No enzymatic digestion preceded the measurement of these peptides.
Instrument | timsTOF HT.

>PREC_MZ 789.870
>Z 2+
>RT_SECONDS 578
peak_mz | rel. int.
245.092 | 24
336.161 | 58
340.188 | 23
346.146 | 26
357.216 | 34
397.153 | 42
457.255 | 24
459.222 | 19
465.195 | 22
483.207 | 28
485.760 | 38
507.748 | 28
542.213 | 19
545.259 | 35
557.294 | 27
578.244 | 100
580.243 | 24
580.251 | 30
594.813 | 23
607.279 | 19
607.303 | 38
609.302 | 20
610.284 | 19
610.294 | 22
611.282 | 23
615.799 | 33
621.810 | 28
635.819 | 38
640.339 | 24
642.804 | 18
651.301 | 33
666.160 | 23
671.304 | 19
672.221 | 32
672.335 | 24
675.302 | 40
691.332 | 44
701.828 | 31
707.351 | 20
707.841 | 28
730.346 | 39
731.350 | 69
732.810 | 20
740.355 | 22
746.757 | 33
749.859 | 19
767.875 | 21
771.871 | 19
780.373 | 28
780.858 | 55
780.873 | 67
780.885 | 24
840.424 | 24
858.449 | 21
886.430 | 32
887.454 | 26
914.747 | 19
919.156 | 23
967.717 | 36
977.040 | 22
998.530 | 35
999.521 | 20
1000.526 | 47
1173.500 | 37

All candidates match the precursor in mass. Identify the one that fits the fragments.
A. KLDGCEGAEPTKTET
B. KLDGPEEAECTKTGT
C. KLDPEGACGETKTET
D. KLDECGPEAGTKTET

Answer B: KLDGPEEAECTKTGT. b and y ions matched: 2 for A, 8 for B, 3 for C and 3 for D.

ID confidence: 99%
Peak identities:
- 340.188: b3-NH3
- 357.216: b3
- 578.244: b11-H2O²⁺
- 610.284: y6
- 640.339: b6
- 642.804: b12-NH3²⁺
- 651.301: b12²⁺
- 701.828: b13²⁺
- 730.346: b14²⁺
- 780.858: precursor-H2O²⁺
- 840.424: b8
- 1173.500: b11